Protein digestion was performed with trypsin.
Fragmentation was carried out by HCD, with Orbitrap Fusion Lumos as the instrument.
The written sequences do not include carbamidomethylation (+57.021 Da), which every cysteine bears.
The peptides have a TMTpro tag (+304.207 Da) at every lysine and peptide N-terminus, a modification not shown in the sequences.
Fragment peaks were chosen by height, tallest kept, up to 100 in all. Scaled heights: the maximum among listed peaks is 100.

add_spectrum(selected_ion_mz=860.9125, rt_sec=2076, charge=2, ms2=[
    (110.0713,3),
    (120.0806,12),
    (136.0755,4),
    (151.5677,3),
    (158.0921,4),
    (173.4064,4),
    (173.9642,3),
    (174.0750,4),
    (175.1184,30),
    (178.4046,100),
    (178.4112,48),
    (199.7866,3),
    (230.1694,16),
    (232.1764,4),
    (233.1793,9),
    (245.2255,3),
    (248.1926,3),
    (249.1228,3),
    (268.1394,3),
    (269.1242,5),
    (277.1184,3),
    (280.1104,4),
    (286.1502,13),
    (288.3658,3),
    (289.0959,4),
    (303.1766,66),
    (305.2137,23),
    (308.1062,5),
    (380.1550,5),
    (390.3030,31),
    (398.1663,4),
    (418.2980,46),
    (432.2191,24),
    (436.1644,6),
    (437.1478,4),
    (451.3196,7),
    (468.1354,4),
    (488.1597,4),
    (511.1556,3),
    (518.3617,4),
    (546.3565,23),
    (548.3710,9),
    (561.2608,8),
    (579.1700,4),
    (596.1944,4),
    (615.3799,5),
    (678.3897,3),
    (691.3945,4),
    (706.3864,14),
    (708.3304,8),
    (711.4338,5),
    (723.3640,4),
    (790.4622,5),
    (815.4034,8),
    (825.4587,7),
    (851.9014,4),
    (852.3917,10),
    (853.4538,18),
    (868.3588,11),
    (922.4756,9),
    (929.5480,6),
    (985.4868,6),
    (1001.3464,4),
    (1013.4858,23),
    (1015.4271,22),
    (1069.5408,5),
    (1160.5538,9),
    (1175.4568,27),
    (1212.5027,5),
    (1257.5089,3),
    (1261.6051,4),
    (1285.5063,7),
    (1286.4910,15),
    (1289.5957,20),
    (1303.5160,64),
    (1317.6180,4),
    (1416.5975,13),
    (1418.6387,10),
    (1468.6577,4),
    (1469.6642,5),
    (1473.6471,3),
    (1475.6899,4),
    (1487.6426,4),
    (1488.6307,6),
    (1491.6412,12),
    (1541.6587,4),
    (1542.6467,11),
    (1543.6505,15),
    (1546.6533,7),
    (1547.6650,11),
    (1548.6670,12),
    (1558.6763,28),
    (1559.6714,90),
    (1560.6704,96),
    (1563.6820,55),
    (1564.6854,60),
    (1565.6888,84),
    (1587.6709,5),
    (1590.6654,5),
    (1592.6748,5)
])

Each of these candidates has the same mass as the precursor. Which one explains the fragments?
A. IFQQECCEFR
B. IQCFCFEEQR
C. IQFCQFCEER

The answer is B.

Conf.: 99%
Fragment assignments: 120.0806 -> imm F, 158.0921 -> y1-NH3, 175.1184 -> y1, 286.1502 -> y2-NH3, 303.1766 -> y2, 305.2137 -> tag ion, 390.3030 -> a1, 418.2980 -> b1, 432.2191 -> y3, 436.1644 -> int QCF, 437.1478 -> int CFE, 468.1354 -> int CFC, 518.3617 -> a2, 546.3565 -> b2, 561.2608 -> y4, 596.1944 -> int QCFC, 678.3897 -> a3, 706.3864 -> b3, 708.3304 -> y5, 825.4587 -> a4, 851.9014 -> prec-H2O++, 852.3917 -> prec-NH3++, 853.4538 -> b4, 868.3588 -> y6, 985.4868 -> a5, 1013.4858 -> b5, 1015.4271 -> y7, 1160.5538 -> b6, 1175.4568 -> y8, 1261.6051 -> a7, 1285.5063 -> y9-H2O, 1286.4910 -> y9-NH3, 1289.5957 -> b7, 1303.5160 -> y9, 1418.6387 -> b8